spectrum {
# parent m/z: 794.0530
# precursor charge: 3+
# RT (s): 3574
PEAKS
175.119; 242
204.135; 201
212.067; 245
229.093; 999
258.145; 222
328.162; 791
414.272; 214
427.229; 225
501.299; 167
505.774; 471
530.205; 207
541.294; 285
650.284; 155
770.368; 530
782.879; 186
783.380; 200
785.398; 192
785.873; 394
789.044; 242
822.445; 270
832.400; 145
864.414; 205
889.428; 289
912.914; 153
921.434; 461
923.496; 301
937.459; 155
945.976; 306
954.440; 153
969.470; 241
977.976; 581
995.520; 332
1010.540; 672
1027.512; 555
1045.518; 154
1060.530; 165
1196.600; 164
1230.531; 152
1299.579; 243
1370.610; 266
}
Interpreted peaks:
y(2) 204.135
y(4) 414.272
y(5) 501.299
y(9) 1010.540
y(9)++ 505.774
y(10)++ 541.294
y(11) 1196.600
b(8) 770.368
b(10) 954.440
b(13) 1299.579
b(13)++ 650.284
b(14) 1370.610
int(PSTED) 530.205
Likeliest peptide: KPGDGEVSPSTEDAPFQHSPLGK
Match probability: 0.90
PTMs: none | Chemical formula: C103H158N28O37 | Calculated monoisotopic mass: 2379.1343 Da | Precursor mass error: +1.2 ppm | Explained intensity: 31% | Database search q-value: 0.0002 | From protein: Germinal-center associated nuclear protein (MCM3AP, O60318) | Position in protein: 520-542 | Measured neutral mass: 2379.137 Da | Stretches of unproven order: K1-S8, P9-S10, T11-E12, P15-H18, P20-L21, G22-K23

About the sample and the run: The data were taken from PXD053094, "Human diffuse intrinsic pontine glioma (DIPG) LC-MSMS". Organism of origin: Homo sapiens. Whole-cell lysates of DIPG cells immunoprecipitated with anti-Flag affinity gel, eluates run on SDS-PAGE, Coomassie-stained bands excised, in-gel digested and analysed by LC-MS/MS on a Q Exactive HF; database search against human UniProt at 1% FDR. Sample conditions: material: anti-Flag immunoprecipitate from whole-cell lysate; extract: Flag affinity pull-down, SDS-PAGE gel bands. Digest: trypsin. Measured on Q Exactive HF (HCD).